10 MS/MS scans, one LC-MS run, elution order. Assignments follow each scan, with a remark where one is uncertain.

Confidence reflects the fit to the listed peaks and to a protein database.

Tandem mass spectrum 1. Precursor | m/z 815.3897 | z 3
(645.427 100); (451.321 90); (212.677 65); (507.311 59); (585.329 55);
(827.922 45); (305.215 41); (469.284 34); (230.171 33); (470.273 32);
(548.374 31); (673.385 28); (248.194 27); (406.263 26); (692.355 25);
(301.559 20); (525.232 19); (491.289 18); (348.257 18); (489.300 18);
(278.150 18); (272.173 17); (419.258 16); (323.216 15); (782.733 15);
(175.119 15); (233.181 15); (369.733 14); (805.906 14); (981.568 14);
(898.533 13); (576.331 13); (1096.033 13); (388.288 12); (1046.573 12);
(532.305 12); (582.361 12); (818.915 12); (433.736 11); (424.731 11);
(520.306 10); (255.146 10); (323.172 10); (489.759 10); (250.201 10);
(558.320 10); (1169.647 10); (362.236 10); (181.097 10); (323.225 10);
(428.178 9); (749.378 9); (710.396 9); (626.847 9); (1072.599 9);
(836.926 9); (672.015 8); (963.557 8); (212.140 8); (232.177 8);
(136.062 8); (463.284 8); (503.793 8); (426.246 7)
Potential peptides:
* [+304.2071]-NTGNGTQSSMGS[+79.9663]PLTRPTPR isolated at M+1 | uncertain, 55%
* [+304.2071]-NT[+79.9663]GN[+0.9840]GTQSSMGSPLTRPTPR | outside chance, 15%
* another sequence or form | outside chance, 30%
Precursor neutral mass: 2443.147 Da (M+1 peak)
Marked peaks (top candidate):
827.922	y16-98^2
305.215	tag ion
469.284	y8^2
470.273	y4
272.173	y2
419.258	b1
175.119	y1
532.305	y10-98^2
520.306	b2
255.146	y2-17
710.396	y6-17
503.793	y9-98^2

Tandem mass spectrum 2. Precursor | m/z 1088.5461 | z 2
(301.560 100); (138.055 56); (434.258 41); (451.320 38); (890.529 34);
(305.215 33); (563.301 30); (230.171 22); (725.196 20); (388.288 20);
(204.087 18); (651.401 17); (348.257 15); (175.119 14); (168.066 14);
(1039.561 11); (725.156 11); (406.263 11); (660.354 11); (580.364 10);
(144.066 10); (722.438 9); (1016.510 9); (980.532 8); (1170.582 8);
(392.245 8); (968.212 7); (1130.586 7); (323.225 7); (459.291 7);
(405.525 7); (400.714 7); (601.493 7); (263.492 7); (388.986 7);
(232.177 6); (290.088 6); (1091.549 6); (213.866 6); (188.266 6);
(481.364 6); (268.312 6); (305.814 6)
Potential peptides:
* [+304.2071]-EEPAS[+79.9663]GSAATPAAAEK[+304.2071] isolated at M+1 | uncertain, 50%
* [+304.2071]-EEPASGSAAT[+79.9663]PAAAEK[+304.2071] isolated at M+1 | outside chance, 30%
* [+304.2071]-EEPASGS[+79.9663]AATPAAAEK[+304.2071] isolated at M+1 | outside chance, 10%
Precursor neutral mass: 2175.078 Da (M+1 peak)
Marked peaks (top candidate):
434.258	b1
451.320	y1
890.529	y6
305.215	tag ion
563.301	b2
651.401	y3
406.263	a1
660.354	b3
580.364	y2
722.438	y4

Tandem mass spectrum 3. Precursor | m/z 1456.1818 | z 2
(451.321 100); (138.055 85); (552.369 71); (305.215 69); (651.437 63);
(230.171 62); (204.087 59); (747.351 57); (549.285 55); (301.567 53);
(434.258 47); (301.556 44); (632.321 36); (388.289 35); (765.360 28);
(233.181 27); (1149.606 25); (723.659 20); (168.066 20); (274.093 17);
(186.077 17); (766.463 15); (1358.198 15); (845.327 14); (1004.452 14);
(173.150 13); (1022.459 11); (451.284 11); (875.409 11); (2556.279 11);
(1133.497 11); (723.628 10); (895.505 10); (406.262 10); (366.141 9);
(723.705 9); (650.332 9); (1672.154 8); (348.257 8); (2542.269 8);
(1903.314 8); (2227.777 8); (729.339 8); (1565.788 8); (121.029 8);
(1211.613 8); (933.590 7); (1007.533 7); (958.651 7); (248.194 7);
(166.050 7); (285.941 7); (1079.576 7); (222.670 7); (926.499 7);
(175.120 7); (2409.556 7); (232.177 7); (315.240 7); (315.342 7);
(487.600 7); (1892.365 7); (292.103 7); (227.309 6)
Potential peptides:
* [+304.2071]-EDT[+79.9663]DQEEK[+304.2071]AS[+79.9663]NEDVTK[+304.2071] isolated at M+1 | secure, 99%
Cleavages seen: 8 of 15; Precursor neutral mass: 2910.349 Da (M+1 peak); Residues whose order the peaks leave open: T3-D4, Q5-N11
Marked peaks:
451.321	y1
552.369	y2
305.215	tag ion
651.437	y3
747.351	b4-98
549.285	b2
434.258	b1
632.321	b3-98
1149.606	y8-98
766.463	y4
845.327	b4
1004.452	b6-98
875.409	b5-98
1133.497	b7-98
895.505	y5
406.262	a1
1565.788	b8-98

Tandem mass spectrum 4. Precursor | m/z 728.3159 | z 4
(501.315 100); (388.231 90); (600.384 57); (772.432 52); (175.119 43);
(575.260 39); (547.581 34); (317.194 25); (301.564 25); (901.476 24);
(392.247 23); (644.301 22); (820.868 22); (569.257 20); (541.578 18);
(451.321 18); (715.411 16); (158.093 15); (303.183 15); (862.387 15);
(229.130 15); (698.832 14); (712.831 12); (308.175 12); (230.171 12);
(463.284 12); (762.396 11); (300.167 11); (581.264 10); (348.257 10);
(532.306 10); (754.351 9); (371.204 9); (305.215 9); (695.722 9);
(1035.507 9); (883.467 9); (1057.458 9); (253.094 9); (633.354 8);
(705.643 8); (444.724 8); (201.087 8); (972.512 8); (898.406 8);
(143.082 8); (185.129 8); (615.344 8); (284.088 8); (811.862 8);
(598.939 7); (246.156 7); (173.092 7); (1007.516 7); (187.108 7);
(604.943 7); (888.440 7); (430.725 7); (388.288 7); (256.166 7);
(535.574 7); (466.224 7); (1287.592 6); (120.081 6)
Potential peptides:
* [+304.2071]-SAS[+79.9663]TES[+79.9663]GFHNHTDTAEGDVLAAAR isolated at M+2 | uncertain, 55%
* [+304.2071]-SAS[+79.9663]TESGFHNHT[+79.9663]DTAEGDVLAAAR isolated at M+2 | outside chance, 15%
* [+304.2071]-SAST[+79.9663]ES[+79.9663]GFHNHTDTAEGDVLAAAR isolated at M+2 | outside chance, 10%
* [+304.2071]-SAS[+79.9663]TESGFHNHTDT[+79.9663]AEGDVLAAAR isolated at M+2 | outside chance, 5%
Precursor neutral mass: 2909.234 Da (M+2 peak)
Marked peaks (top candidate):
501.315	y5
388.231	y4
600.384	y6
772.432	y8
175.119	y1
317.194	y3
901.476	y9
392.247	b1
715.411	y7
158.093	y1-17
229.130	y2-17
463.284	b2
762.396	b5-98
300.167	y3-17
532.306	b3-98
371.204	y4-17
305.215	tag ion
883.467	y9-18
633.354	b4-98
201.087	AE internal
972.512	y10
143.082	AA internal
185.129	LA internal
246.156	y2
173.092	TA internal
256.166	LAA internal
120.081	imm(F)

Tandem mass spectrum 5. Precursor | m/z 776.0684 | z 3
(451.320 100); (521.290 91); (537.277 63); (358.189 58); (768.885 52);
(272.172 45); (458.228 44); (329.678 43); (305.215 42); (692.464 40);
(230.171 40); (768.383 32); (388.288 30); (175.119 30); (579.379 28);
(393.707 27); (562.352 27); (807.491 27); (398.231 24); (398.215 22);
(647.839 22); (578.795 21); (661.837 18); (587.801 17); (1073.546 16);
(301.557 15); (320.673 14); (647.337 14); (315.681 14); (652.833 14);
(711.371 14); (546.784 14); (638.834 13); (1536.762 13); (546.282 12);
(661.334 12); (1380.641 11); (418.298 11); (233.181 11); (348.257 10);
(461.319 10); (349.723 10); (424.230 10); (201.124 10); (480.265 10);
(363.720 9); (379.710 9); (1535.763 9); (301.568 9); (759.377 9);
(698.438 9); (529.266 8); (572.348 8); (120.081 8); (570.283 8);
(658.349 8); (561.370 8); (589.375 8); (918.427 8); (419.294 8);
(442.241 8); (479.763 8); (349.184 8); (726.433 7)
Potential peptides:
* [+304.2071]-RQHS[+79.9663]YDTFVDLQK[+304.2071] isolated at M+1 | probable, 90%
Cleavages seen: 7 of 12; Precursor neutral mass: 2325.183 Da (M+1 peak); Residues whose order the peaks leave open: S4-V9
Marked peaks:
451.320	y1
537.277	b6-98^2
768.885	b10-98^2+i
305.215	tag ion
692.464	y3
768.383	b10-98^2
579.379	y2
562.352	y2-17
807.491	y4
398.231	b4-98^2
661.837	b8-98^2+i
587.801	b7-98^2
1073.546	b6-98
1536.762	b10-98+i
661.334	b8-98^2
461.319	b1
480.265	b5-98^2+i
363.720	b3^2
1535.763	b10-98
698.438	a3
572.348	b2-17
120.081	imm(F)
561.370	y2-18
589.375	b2
479.763	b5-98^2
726.433	b3

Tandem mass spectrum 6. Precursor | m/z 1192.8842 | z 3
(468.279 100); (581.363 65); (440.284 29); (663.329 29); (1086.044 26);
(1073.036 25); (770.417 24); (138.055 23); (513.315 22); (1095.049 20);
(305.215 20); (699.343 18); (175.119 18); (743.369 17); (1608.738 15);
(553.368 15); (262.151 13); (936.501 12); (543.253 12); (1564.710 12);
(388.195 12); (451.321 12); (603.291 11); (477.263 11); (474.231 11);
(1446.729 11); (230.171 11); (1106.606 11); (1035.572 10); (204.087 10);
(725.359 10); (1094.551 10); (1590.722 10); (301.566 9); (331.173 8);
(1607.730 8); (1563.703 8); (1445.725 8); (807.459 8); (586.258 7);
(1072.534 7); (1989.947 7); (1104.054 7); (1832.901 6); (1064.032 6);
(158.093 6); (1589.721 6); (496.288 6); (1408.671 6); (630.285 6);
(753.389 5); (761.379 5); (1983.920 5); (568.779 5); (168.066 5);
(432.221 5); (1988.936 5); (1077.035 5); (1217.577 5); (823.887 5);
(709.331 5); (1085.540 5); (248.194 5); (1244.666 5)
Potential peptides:
* [+304.2071]-GDADT[+79.9663]RTN[+0.9840]SPDLDSQSLSLSSGTDQEPLQR isolated at M+1 | probable, 90%
Cleavages seen: 7 of 29; Precursor neutral mass: 3575.631 Da (M+1 peak); Residues whose order the peaks leave open: G1-D2, A3-D4, T5-D13, S14-L19, S20-D24, Q25-E26, P27-Q29
Marked peaks:
663.329	b4
770.417	y6
513.315	y4
305.215	tag ion
175.119	y1
603.291	b9-98^2
477.263	b2
1832.901	y17
158.093	y1-17
496.288	y4-17
753.389	y6-17
1217.577	y11
709.331	b11-98^2

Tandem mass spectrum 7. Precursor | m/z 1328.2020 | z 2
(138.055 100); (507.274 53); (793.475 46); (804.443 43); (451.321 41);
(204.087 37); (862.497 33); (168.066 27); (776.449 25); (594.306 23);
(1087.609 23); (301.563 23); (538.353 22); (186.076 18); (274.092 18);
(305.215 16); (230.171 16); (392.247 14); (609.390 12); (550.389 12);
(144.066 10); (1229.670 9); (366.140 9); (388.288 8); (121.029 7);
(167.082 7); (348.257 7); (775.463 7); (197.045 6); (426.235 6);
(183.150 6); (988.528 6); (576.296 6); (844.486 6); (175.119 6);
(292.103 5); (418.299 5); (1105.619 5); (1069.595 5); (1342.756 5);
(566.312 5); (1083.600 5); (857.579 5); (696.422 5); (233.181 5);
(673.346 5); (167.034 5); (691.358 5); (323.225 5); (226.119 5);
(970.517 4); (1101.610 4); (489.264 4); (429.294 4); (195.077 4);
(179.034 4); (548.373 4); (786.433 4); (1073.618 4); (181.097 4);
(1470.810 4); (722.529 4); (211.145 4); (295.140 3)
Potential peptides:
* [+304.2071]-SN[+0.9840]S[+79.9663]PLPSIQLQPQSPSASK[+304.2071] | probable, 85%
* another sequence or form | outside chance, 15%
Cleavages seen: 8 of 18; Precursor neutral mass: 2654.389 Da; Residues whose order the peaks leave open: S3-Q11, P12-S14
Marked peaks:
507.274	b2
793.475	y5
451.321	y1
862.497	y6-18
776.449	y5-17
1087.609	y8-18
538.353	y2
305.215	tag ion
392.247	b1
609.390	y3
775.463	y5-18
426.235	PSIQ internal
576.296	b3-98
1105.619	y8
1083.600	b8-98
696.422	y4
673.346	b4-98
970.517	b7-98
489.264	b2-18
786.433	b5-98

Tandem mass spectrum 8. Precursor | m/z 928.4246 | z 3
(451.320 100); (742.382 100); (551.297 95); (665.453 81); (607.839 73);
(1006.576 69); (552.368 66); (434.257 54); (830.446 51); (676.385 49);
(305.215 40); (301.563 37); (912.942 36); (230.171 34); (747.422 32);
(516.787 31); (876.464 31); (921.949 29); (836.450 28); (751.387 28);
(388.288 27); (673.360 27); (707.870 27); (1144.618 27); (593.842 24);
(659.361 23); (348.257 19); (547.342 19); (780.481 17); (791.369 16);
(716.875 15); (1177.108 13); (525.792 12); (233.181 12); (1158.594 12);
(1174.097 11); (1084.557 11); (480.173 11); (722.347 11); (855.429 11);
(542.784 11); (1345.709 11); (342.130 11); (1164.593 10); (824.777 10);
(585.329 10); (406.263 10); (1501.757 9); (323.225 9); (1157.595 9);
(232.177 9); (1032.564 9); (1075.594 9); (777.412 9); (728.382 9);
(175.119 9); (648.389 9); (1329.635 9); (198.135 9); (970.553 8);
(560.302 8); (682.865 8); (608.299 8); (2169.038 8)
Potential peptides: no peptide assigned
Precursor neutral mass: 2782.252 Da

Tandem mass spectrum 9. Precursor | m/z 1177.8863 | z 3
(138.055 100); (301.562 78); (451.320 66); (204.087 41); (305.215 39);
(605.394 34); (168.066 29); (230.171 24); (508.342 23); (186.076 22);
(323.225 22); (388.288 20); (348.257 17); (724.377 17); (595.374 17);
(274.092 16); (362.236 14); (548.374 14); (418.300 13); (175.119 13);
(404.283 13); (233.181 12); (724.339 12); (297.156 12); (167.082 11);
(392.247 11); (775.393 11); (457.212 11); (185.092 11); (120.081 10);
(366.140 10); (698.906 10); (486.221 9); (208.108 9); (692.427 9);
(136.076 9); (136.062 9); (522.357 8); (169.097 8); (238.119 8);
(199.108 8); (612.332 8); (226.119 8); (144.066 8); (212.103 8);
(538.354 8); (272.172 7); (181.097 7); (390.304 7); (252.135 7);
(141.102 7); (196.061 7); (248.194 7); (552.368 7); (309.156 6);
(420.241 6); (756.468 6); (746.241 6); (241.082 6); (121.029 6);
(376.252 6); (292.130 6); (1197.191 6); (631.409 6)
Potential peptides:
* [+304.2071]-GYSYFT[+79.9663]GSS[+79.9663]PPLSPSTPSESPTFSPGK[+304.2071] isolated at M+1 | outside chance, 10%
* [+304.2071]-GYSYFTGSS[+79.9663]PPLS[+79.9663]PSTPSESPTFSPGK[+304.2071] isolated at M+1 | outside chance, 10%
* [+304.2071]-GYSYFTGSS[+79.9663]PPLSPSTPSES[+79.9663]PTFSPGK[+304.2071] isolated at M+1 | outside chance, 5%
* [+304.2071]-GYSYFTGSS[+79.9663]PPLSPST[+79.9663]PSESPTFSPGK[+304.2071] isolated at M+1 | outside chance, 5%
* another sequence or form | favoured, 70%
Precursor neutral mass: 3530.637 Da (M+1 peak)
Marked peaks (top candidate):
451.320	y1
305.215	tag ion
605.394	y3
508.342	y2
362.236	b1
775.393	b4
120.081	imm(F)
692.427	y4
136.076	imm(Y)
612.332	b3

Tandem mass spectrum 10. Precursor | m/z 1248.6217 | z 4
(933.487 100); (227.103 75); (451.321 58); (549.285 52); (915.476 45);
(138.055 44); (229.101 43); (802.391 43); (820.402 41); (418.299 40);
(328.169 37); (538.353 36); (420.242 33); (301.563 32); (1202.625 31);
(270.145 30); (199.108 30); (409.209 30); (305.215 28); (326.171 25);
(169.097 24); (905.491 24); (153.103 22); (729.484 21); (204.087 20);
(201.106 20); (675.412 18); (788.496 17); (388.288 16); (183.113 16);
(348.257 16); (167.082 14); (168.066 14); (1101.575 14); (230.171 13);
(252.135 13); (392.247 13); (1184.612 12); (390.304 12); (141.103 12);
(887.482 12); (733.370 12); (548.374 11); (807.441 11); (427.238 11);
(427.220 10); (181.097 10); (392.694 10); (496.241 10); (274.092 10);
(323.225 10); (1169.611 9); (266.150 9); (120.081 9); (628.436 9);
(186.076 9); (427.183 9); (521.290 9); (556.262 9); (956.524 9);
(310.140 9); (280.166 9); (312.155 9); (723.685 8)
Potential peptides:
* [+304.2071]-DEPSSLPATPEVTEPMVVSVPSLES[+79.9663]PSLPESS[+79.9663]PNHILHSK[+304.2071] isolated at M+2 | outside chance, 25%
* [+304.2071]-DEPSSLPATPEVTEPMVVSVPSLESPSLPES[+79.9663]S[+79.9663]PNHILHSK[+304.2071] isolated at M+2 | outside chance, 5%
* [+304.2071]-DEPSSLPATPEVTEPMVVSVPSLES[+79.9663]PSLPES[+79.9663]SPNHILHSK[+304.2071] isolated at M+2 | outside chance, 5%
* [+304.2071]-DEPSSLPATPEVTEPMVVSVPSLESPS[+79.9663]LPESS[+79.9663]PNHILHSK[+304.2071] isolated at M+2 | outside chance, 5%
* another sequence or form | uncertain, 60%
Precursor neutral mass: 4990.458 Da (M+2 peak)
Marked peaks (top candidate):
933.487	b6
451.321	y1
549.285	b2
915.476	b6-18
802.391	b5-18
820.402	b5
328.169	PMV internal
538.353	y2
420.242	b1
1202.625	b9
270.145	PAT internal
305.215	tag ion
326.171	PEV internal
905.491	a6
675.412	y3
788.496	y4
1101.575	b8
252.135	PAT-18 internal
392.247	a1
1184.612	b9-18
733.370	b4
427.238	PMVV internal
427.220	TPEV internal
496.241	PATPE internal
521.290	a2
556.262	PEVTE internal

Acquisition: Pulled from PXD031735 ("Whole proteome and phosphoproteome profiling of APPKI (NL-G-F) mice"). Organism: Mus musculus. Brain proteome and phosphoproteome of APP knock-in (NL-G-F) mice were profiled with TMT labelling and compared with wild type controls to understand molecular changes in amyloid pathology. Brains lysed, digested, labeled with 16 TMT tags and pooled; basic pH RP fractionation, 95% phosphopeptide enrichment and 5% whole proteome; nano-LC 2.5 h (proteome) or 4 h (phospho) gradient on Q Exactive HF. Sample conditions: material: brain. Digestion: trypsin. The fragmentation method was HCD, and the measurements were made on Q Exactive HF.